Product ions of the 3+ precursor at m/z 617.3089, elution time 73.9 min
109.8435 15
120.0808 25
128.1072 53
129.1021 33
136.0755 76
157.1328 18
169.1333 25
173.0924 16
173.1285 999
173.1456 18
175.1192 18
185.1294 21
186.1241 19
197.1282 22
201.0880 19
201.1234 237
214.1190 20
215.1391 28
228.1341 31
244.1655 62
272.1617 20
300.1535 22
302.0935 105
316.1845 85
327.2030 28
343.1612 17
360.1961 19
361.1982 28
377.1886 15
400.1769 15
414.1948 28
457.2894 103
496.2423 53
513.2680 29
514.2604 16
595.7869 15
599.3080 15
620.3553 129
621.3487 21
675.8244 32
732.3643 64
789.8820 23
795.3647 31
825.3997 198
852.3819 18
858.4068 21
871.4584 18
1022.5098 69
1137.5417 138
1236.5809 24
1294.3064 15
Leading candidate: SIADLNVDC(+57.02)EIYGRPK (99%)
Theoretical neutral mass: 1848.9040 Da
Mass error: +0.5 ppm
Intensity explained: 76%
Bonds covered: 10 of 15
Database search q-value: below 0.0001
Species: Liquorilactobacillus hordei
Order not shown by the fragments: S1-I2, C9-I11, G13-R14, P15-K16
Fragment annotation:
mz,ion
244.1655,y2
457.2894,y4
620.3553,y5
1022.5098,y8
1137.5417,y9
1236.5809,y10
675.8244,y11++
732.3643,y12++
789.8820,y13++
825.3997,y14++
201.1234,b2
272.1617,b3
129.1021,y1-H2O
795.3647,b14-NH3++
173.1285,a2
157.1328,internal-IA-CO
185.1294,internal-IA
186.1241,internal-NV-CO
214.1190,internal-NV
228.1341,internal-LN
300.1535,internal-IAD
327.2030,internal-LNV
343.1612,internal-DLN
136.0755,Y immonium

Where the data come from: Conditions of this sample: organism: Liquorilactobacillus hordei; strain: TMW 1.1822; material: whole culture cells; treatment: none (single culture); time: 10 hour; medium: water kefir medium. The peptides come from proteins digested with trypsin. MS/MS on Q Exactive HF, fragmentation by HCD.